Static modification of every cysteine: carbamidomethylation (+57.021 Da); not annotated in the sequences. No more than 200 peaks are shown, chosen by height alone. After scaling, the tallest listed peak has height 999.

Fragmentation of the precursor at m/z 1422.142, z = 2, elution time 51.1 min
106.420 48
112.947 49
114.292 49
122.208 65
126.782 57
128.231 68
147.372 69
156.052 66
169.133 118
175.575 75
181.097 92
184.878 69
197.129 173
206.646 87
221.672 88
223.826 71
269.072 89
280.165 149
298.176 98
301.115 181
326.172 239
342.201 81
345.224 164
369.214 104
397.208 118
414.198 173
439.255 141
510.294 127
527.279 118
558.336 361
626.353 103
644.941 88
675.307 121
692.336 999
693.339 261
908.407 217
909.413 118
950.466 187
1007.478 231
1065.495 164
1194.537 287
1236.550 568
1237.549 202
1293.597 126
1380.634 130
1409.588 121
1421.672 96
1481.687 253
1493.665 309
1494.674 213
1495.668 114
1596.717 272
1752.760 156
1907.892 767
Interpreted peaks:
692.34	y_6
908.41	y_8
1007.48	y_9
1236.55	y_12
1493.67	y_14
1752.76	y_16
1194.54	y_22^2
342.20	b_3
527.28	b_5
626.35	b_6
675.31	y_6-NH3
301.12	int DNA
414.20	int IDNA
693.34	y_6+i
909.41	y_8+i
1237.55	y_12+i
1494.67	y_14+i
1495.67	y_14+2i
First choice: IIDNAVMNGYCVAWGGDVSEPGFTRD (confidence 90%)
Molecular formula: C123H183N33O41S2
Measured neutral mass: 2842.269 Da
Specificity: one end was not made by the enzyme
Residues whose order the peaks leave open: I1-D3, M7-Y10, C11-V12, A13-W14, G15-D17, S19-E20, P21-D26

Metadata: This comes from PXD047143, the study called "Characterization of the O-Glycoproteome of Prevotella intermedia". Origin (species): Prevotella intermedia ATCC 25611 = DSM 20706. Experimental condition: strain: ATCC 25611. Enzyme: trypsin. Instrument used: Orbitrap Fusion Lumos.